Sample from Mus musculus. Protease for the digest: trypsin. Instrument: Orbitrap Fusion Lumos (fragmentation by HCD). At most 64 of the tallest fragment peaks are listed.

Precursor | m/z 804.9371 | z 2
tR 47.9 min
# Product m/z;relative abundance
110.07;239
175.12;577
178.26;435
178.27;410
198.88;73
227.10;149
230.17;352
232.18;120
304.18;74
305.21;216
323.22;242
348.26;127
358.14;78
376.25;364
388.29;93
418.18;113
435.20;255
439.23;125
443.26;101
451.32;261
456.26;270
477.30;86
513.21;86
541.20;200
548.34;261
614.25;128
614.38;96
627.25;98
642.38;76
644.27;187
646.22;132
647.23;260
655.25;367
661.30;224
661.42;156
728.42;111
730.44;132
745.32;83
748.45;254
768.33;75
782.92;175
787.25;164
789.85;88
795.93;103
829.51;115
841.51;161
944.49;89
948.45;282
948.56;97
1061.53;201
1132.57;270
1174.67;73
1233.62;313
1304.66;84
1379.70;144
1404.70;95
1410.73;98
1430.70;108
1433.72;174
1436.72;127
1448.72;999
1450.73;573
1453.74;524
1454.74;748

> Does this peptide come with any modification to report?
Yes. Mods: a TMTpro tag on the N-terminus.

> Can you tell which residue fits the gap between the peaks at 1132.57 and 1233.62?
The two peaks differ by 101.05; this matches threonine (T), residue mass 101.05.

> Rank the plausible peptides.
{"[+304.2071]-ATALSVTPEMER": 0.99}

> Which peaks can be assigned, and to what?
175.12 → y1
435.20 → y3
661.30 → y5
948.45 → y8
1061.53 → y9
1132.57 → y10
1233.62 → y11
376.25 → b1
477.30 → b2
548.34 → b3
661.42 → b4
748.45 → b5
1174.67 → b9
418.18 → y3-NH3
644.27 → y5-NH3
745.32 → y6-NH3
730.44 → b5-H2O
829.51 → b6-H2O
348.26 → a1
795.93 → precursor-H2O++
358.14 → int. PEM
305.21 → cleaved tag